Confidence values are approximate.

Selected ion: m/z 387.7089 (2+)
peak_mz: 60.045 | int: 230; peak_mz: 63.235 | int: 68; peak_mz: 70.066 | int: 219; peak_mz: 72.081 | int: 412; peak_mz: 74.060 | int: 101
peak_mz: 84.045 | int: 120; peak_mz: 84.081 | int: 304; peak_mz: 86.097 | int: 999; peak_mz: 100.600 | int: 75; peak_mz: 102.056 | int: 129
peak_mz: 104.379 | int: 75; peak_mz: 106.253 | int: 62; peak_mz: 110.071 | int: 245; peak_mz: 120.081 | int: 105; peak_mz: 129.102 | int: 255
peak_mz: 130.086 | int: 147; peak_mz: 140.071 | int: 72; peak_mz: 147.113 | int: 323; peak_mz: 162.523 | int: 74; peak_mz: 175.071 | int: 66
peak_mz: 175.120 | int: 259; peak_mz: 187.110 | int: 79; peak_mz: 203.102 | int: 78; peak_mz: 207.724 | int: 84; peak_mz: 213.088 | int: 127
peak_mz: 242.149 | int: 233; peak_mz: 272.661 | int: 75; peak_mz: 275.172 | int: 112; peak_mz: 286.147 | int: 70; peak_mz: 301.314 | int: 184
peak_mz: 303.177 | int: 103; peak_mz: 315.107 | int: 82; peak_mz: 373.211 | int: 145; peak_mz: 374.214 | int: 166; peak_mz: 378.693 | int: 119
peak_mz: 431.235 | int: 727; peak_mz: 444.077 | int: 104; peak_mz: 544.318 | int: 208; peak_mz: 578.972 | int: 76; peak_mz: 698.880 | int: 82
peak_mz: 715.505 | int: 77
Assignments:
175.120 → y1
303.177 → y2
374.214 → y3
431.235 → y4
544.318 → y5
272.661 → y5++
286.147 → y2-NH3
213.088 → b2-H2O
102.056 → a1
203.102 → a2
242.149 → int(LGA)
74.060 → Imm-T
84.045 → Imm-E-H2O
86.097 → Imm-L/I
Hits:
1. ETLGAQR | 0.98
PTMs: none; Formula: C31H55N11O12; Monoisotopic mass: 773.4032 Da; Explained intensity: 47%; Bond coverage: 5 of 6; Source protein: Neuronal pentraxin-2 (NPTX2, P47972); Residues: 75-81; Species: Homo sapiens; Observed mass: 773.403 Da; Residues whose order the peaks leave open: E1-T2

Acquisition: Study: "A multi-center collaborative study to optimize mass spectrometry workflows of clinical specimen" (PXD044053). The sample derives from Homo sapiens. The enzyme used for digestion was trypsin. Precursor fragmentation: HCD.